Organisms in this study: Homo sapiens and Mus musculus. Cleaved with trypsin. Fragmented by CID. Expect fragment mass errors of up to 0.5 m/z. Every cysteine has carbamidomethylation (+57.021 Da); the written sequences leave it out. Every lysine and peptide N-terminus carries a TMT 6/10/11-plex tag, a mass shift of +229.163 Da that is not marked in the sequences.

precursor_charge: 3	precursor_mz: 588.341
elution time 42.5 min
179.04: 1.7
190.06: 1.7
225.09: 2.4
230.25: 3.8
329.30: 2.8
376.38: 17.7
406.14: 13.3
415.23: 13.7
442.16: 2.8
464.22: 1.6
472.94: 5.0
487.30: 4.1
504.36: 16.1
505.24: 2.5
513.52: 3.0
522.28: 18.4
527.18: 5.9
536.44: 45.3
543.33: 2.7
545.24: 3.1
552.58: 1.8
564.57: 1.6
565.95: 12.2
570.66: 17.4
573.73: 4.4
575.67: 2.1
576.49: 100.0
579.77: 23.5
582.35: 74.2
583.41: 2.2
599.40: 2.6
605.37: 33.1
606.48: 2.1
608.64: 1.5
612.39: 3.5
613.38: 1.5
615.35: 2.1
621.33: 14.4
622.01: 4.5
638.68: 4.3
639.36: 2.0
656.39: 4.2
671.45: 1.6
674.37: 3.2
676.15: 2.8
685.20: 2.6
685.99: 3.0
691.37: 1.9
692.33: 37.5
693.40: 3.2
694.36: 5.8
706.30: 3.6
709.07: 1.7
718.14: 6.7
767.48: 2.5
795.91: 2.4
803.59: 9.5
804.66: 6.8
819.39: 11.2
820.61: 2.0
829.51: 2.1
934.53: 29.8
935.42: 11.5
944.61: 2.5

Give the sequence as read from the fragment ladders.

Precursor at m/z 588.341 and 3+, hence neutral mass 1762.001 Da.

y series, read from the C-terminus, starting from water plus a proton (19.018):
y1 376.38: +357.36 = K(+229.16)
y2 504.36: +127.98 = Q
y3 605.37: +101.01 = T
y4 692.33: +86.96 = S
y5 829.51: +137.18 = H
y6 944.61: +115.10 = D
MH+ - last y ion: 818.40 = unidentified residues

b series, reading in from the N-terminus, initial value a proton (1.007):
b1 329.30: +328.29 = V with the terminal +229.16
b3 543.33: +214.03 = possibly D + V, or L/I + T
b4 706.30: +162.97 = Y
b5 819.39: +113.09 = L/I
b6 934.53: +115.14 = D

Partial sequence: V(214.03 Da)YLDHSTQK. Mass does not tell L from I, so L stands for either.

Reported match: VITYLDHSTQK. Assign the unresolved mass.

214.03 = IT (calculated 214.132)
Whole peptide: calculated 1762.003 Da, measured 1762.001.

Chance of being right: 99%
Fragment assignments:
* 329.30 = b1
* 376.38 = y1
* 406.14 = y5-H2O^2
* 415.23 = y5^2
* 487.30 = y2-NH3
* 504.36 = y2
* 505.24 = y2 13C
* 536.44 = b7^2
* 543.33 = b3
* 570.66 = b8-H2O^2
* 579.77 = b8^2
* 582.35 = precursor-H2O^3
* 605.37 = y3
* 606.48 = y3 13C
* 621.33 = b9-H2O^2
* 674.37 = y4-H2O
* 692.33 = y4
* 693.40 = y4 13C
* 694.36 = b10^2
* 706.30 = b4
* 718.14 = y10^2
* 819.39 = b5
* 829.51 = y5
* 934.53 = b6
* 935.42 = b6 13C
* 944.61 = y6